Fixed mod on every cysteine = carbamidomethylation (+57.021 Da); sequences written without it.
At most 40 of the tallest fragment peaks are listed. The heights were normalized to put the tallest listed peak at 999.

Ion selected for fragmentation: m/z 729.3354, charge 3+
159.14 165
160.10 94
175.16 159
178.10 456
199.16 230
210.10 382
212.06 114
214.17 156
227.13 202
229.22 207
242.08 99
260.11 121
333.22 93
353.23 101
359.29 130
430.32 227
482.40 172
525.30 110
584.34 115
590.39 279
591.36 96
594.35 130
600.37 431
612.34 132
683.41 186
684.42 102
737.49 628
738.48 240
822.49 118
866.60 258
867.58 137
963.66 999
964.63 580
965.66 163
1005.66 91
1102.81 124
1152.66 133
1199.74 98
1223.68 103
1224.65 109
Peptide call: SATAGSHAPAADDAPEFCAALR [very high, 99%]
Modifications: only the fixed ones; Chemical formula: C91H140N28O33S; Theoretical neutral mass: 2184.9858 Da; Precursor error: -0.7 ppm; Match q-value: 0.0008; Observed mass: 2184.984 Da; Residues the ladder does not order: S1-A2, A4-G5, S6-A8, P9-D13, A20-L21
Fragment assignments:
| m/z | ion |
|---|---|
| 175.16 | y1 |
| 359.29 | y3 |
| 430.32 | y4 |
| 590.39 | y5 |
| 737.49 | y6 |
| 866.60 | y7 |
| 963.66 | y8 |
| 482.40 | y8++ |
| 600.37 | y17+++ |
| 159.14 | b2 |
| 260.11 | b3 |
| 683.41 | b8 |
| 1152.66 | b13 |
| 1223.68 | b14 |
| 1005.66 | y20-H2O++ |
| 594.35 | b7-H2O |
| 584.34 | a7 |
| 612.34 | b7 or b14++ |
| 591.36 | y5 M+1 |
| 684.42 | b8 M+1 |
| 738.48 | y6 M+1 |
| 867.58 | y7 M+1 |
| 964.63 | y8 M+1 |

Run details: Proteins were cut into peptides with trypsin. The method of fragmentation was HCD. Fragment tolerance: 0.5 m/z.